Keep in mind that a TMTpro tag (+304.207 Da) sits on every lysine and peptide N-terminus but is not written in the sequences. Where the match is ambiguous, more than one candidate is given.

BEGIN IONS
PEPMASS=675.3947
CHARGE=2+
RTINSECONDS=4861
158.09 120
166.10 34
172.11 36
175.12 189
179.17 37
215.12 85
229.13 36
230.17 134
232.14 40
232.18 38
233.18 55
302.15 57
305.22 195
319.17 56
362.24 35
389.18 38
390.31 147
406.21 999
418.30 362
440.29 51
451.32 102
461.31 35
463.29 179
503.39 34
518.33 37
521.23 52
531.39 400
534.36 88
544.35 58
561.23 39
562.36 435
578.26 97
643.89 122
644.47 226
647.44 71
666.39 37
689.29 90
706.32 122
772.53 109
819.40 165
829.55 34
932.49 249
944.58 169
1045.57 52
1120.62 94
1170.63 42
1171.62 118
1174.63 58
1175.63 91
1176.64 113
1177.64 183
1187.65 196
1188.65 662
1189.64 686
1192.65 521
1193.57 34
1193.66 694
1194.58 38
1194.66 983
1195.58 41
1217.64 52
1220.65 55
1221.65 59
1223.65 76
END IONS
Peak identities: 158.09 y1-17, 175.12 y1, 215.12 y2-17, 232.14 y2, 302.15 y3-17, 305.22 intact tag, 319.17 y3, 389.18 y4-17, 390.31 a1, 406.21 y4, 418.30 b1, 503.39 a2, 521.23 y5, 531.39 b2, 561.23 y6-17, 578.26 y6, 644.47 b3, 666.39 parent-18^2, 689.29 y7-17, 706.32 y7, 772.53 b4, 819.40 y8, 829.55 b5, 932.49 y9, 944.58 b6
Likeliest peptide: LLIQGDSSGR
Confidence: near certain, 99%
Mass error: +8.4 ppm; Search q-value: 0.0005; Source protein: WD repeat-containing protein 7 (Wdr7, Q920I9); Neutral mass: 1348.775 Da; Order not shown by the fragments: none

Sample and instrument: The analysed material came from Mus musculus. The study examines how protein solubility changes in the mouse hippocampus during aging, profiling soluble and insoluble protein fractions. Samples from different ages and fractions were labelled with 18-plex TMT, pooled, and fractionated by basic pH reverse phase chromatography, so each run holds all conditions. Experimental condition: run type: fraction series; material: hippocampus; fraction: 6. The protease used was trypsin. The mass spectrometer used was Orbitrap Exploris 480, with HCD as the fragmentation method.